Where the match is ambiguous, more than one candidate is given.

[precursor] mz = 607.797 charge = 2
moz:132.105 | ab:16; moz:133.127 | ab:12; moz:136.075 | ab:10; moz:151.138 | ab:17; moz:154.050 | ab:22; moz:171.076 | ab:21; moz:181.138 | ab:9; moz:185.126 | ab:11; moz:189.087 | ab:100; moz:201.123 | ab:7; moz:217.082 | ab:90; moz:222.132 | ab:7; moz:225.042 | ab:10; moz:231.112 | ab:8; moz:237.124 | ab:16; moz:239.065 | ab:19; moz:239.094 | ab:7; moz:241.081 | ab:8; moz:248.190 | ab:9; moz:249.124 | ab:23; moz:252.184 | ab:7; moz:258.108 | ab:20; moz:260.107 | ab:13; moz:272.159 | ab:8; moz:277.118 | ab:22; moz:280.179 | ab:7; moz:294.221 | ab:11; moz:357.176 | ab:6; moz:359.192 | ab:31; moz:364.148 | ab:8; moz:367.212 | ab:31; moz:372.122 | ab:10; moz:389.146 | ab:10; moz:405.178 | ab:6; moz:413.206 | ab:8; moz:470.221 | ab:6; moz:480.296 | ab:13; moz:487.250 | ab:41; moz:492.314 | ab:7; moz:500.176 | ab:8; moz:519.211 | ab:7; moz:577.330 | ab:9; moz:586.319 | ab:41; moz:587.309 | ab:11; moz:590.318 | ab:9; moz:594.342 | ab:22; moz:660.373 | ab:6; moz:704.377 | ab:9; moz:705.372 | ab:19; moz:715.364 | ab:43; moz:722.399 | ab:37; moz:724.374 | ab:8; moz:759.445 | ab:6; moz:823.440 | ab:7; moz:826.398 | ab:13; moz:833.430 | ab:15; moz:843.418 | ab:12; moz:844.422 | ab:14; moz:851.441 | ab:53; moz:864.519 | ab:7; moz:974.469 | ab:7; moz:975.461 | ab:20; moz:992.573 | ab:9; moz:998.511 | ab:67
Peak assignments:
y1 +K[Label:2H(4)] 151.138
y2 +E 280.179
y3 +S 367.212
y4 +L 480.296
y5 +N 594.342
y6 +Q 722.399
y7 +E 851.441
y8 +F 998.511
b2 +SE 217.082
b3 +F 364.148
y1-H2O 133.127
y6-NH3 705.372
y7-H2O 833.430
a2 189.087
LS internal 201.123
EF-CO internal 249.124
EQ internal 258.108
EF internal 277.118
FEQ internal 405.178
What it could be:
  SEFEQNLSEK[Label:2H(4)] [99%]
Modifications: a SILAC label on K10
Theoretical neutral mass: 1213.5765 Da
Explained intensity: 50%
Cleavages seen: 8 of 9
From protein: MICOS complex subunit MIC60 (IMMT, Q16891)
Protein positions: 507-516
Protein's organism: Homo sapiens
Neutral mass: 1213.579 Da

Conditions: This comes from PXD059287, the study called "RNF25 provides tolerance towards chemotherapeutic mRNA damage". Taxonomy: Homo sapiens. The protease used was trypsin. Recorded with HCD fragmentation (instrument: Q Exactive Plus).